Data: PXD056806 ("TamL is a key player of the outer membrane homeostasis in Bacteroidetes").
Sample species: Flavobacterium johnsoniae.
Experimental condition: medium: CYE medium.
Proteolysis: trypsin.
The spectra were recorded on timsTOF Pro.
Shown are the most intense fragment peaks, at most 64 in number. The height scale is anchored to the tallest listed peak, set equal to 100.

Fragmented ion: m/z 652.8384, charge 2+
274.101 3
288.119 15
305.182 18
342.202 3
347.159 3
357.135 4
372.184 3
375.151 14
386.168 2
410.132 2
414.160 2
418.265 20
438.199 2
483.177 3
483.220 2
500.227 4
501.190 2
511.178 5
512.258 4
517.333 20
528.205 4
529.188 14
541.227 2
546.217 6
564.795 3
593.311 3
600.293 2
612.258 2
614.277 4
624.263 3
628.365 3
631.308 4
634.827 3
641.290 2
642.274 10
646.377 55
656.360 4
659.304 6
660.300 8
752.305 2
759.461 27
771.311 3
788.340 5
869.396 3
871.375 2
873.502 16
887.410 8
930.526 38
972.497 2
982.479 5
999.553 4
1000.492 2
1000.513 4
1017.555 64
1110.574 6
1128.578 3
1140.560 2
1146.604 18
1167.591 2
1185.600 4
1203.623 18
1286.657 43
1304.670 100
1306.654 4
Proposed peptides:
1) TGESGNIEVISAK 99%
PTMs: none
Precursor mass error: +0.2 ppm
Matched intensity: 81%
Cleavages seen: 10 of 12
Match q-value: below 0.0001
Residues the ladder does not order: S11-K13
Ions assigned:
274.101 int(GES)
288.119 b3
305.182 y3
342.202 int(IEV)
372.184 int(SGNI)
375.151 b4
414.160 b5-18
418.265 y4
517.333 y5
528.205 b6-18
529.188 b6-17
546.217 b6
564.795 y11-18(2+)
593.311 y12-18(2+)
628.365 y6-18
631.308 a7
641.290 b7-18
642.274 b7-17
646.377 y6
659.304 b7
759.461 y7
771.311 b8-17
788.340 b8
869.396 b9-18
873.502 y8
887.410 b9
930.526 y9
972.497 a10
982.479 b10-18
999.553 y10-18
1000.492 b10
1017.555 y10
1128.578 y11-18
1140.560 b12-18
1146.604 y11
1185.600 y12-18
1203.623 y12
1304.670 prec